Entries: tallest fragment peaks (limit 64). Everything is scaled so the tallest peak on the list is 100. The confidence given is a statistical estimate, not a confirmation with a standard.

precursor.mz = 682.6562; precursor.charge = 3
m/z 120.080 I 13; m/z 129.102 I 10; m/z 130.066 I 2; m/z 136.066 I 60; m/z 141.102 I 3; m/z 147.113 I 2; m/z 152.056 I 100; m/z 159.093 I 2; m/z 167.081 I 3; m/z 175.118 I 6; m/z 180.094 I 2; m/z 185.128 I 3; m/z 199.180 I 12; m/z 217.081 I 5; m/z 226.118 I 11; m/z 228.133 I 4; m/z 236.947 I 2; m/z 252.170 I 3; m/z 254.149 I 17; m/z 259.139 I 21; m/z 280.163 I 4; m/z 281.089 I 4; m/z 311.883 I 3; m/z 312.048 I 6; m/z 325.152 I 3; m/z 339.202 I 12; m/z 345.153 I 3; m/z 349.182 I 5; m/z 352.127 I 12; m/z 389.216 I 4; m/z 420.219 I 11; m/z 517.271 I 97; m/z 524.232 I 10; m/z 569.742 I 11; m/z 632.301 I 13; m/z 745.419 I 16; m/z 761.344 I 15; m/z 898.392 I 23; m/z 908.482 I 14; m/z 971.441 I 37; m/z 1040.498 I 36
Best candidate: DKLLQFYPS[Phospho]LEDPASSR [high, 99%]
Mods: phosphorylation on S9; Mass error: -1.9 ppm; Backbone bonds with an ion: 8 of 16; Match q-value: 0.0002; Species: Homo sapiens; Observed mass: 2044.947 Da; Order taken from the database: D1-F6, P8-L10
Ions assigned: 517.271 y5+; 1040.498 y10-H3PO4+; 259.139 y5++; 745.419 b6+; 761.344 y7+; 908.482 b7+; 120.080 imm F; 632.301 y6+; 339.202 b3-H2O+; 420.219 y4+; 569.742 y10++; 226.118 b2-H2O+; 175.118 y1+; 349.182 y3+; 281.089 int. S[Phospho]L; 389.216 int. LQF

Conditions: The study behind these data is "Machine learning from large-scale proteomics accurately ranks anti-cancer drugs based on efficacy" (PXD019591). The biological source of the sample is Homo sapiens. Sample details: material: cancer cell line. Enzymatic digestion was performed using trypsin. Spectra from Q Exactive Plus.